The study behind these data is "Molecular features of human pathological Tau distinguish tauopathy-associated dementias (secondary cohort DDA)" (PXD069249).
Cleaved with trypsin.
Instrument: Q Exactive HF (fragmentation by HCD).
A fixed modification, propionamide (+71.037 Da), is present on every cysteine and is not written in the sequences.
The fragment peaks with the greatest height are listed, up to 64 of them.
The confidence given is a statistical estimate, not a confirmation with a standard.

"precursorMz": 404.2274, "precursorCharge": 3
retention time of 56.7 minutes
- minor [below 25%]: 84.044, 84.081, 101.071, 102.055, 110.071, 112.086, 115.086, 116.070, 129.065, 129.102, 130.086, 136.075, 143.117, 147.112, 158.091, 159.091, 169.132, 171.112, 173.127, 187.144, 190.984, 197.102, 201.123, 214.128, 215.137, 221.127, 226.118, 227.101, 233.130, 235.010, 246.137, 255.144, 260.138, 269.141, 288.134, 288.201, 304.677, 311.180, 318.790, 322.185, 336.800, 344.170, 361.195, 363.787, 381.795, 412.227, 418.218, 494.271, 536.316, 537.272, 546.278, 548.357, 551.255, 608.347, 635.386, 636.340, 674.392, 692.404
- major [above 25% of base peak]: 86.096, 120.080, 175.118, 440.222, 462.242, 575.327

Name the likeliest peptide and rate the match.
GRPEPVITWR, probability 99%

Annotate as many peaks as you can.
84.044 -> imm(E-H2O); 86.096 -> imm(L/I); 102.055 -> imm(E); 112.086 -> imm(R-NH3); 158.091 -> y1-NH3; 159.091 -> imm(W); 175.118 -> y1; 187.144 -> IT-CO internal; 197.102 -> b2-NH3; 214.128 -> b2; 215.137 -> IT internal; 227.101 -> PE internal; 260.138 -> b5-H2O²⁺; 269.141 -> b5²⁺; 288.134 -> TW internal; 311.180 -> b3; 344.170 -> y2-NH3; 361.195 -> y2; 412.227 -> a4; 440.222 -> b4; 462.242 -> y3; 537.272 -> b5; 575.327 -> y4; 608.347 -> a6; 636.340 -> b6; 674.392 -> y5

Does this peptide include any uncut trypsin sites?
It has none.

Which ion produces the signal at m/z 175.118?
The peak at m/z 175.118 is assigned to y1, which represents the last residue (R), charge 1+.